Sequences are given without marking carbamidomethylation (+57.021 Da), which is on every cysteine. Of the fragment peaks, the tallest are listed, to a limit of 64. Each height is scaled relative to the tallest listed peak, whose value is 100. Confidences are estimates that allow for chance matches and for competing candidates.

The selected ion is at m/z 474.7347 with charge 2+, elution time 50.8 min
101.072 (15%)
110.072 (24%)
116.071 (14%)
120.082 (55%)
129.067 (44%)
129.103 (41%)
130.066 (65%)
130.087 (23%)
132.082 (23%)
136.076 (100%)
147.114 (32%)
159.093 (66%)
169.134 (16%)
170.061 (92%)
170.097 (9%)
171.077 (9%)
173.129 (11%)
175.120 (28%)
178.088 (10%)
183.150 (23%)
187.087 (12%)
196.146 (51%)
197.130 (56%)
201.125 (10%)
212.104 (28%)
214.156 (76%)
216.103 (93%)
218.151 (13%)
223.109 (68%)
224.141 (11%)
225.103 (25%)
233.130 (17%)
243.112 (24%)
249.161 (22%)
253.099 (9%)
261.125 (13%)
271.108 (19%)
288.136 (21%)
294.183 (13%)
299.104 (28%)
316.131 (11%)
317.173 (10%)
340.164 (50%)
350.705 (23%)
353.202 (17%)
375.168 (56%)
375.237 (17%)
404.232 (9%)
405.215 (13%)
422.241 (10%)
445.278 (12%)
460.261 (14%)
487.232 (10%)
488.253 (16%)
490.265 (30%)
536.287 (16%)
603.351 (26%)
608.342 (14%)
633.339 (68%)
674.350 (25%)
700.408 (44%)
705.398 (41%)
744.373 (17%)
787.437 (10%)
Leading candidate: WEPNQFK
Estimated confidence: 99%
Lower-ranked matches: nothing close
Chemical formula: C45H61N11O12; Calculated mass: 947.4501 Da; Mass error: +5.0 ppm; Bonds covered: 5 of 6; Organism: Candida albicans; Observed mass: 947.455 Da
Interpreted peaks:
ion	m/z
y1 +K	147.114
y2 +F	294.183
y3 +Q	422.241
y4 +N	536.287
y5 +P	633.339
y5^2	317.173
b2 +WE	316.131
y1-18	129.103
y1-17	130.087
y3-18	404.232
y3-17	405.215
y6-18	744.373
a2	288.136
Imm-Q	101.072
Imm-F	120.082
Imm-W	159.093

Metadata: The sample comes from Candida albicans. Conditions of this sample: material: isolated mitochondria; extract: FASP trypsin digest. Protease used: trypsin. How were the spectra acquired? On LTQ Orbitrap Elite, using HCD.